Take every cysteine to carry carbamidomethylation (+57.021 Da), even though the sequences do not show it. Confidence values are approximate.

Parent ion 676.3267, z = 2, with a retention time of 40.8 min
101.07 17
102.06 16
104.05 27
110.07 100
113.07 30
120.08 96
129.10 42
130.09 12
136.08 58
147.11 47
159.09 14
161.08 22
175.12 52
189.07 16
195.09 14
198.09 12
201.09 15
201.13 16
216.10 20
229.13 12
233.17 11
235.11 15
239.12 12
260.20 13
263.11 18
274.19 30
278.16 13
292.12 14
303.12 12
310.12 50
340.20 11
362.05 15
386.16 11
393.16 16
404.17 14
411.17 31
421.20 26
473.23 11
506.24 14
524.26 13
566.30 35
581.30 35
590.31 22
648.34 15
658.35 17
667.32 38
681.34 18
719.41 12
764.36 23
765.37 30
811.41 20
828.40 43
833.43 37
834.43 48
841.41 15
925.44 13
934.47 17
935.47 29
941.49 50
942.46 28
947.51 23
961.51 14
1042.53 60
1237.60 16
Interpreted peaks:
102.06  immonium E
110.07  immonium H
120.08  immonium F
136.08  immonium Y
175.12  y1
195.09  internal GH
235.11  internal FD-CO
239.12  internal HT
263.11  internal FD
274.19  y2
310.12  b3
393.16  b4-H2O
411.17  b4
506.24  b5-H2O
524.26  b5
566.30  y4
581.30  y9-H2O^2
590.31  y9^2
667.32  p-H2O^2
681.34  y5
828.40  y6
941.49  y7
1042.53  y8
Best hit: DGHTLFDYEVR
Match confidence: near certain
Modifications: none | Theoretical neutral mass: 1350.6204 Da | Error: +13.6 ppm | Share of listed intensity explained: 51% | Cleavages seen: 8 of 10 | Protein: E3 ubiquitin-protein ligase UHRF1 (UHRF1, Q96T88) | Location: 54-64 | Taxon: Homo sapiens | Cleavage: one end was not made by the enzyme | Stretches of unproven order: D1-G2, Y8-E9

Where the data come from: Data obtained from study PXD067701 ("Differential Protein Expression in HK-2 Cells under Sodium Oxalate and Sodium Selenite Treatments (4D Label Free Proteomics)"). Source species: Homo sapiens. Recorded for this sample: strain: HK-2; material: cells. The protease here was trypsin. The measurements used Q Exactive as the mass spectrometer and HCD for fragmentation.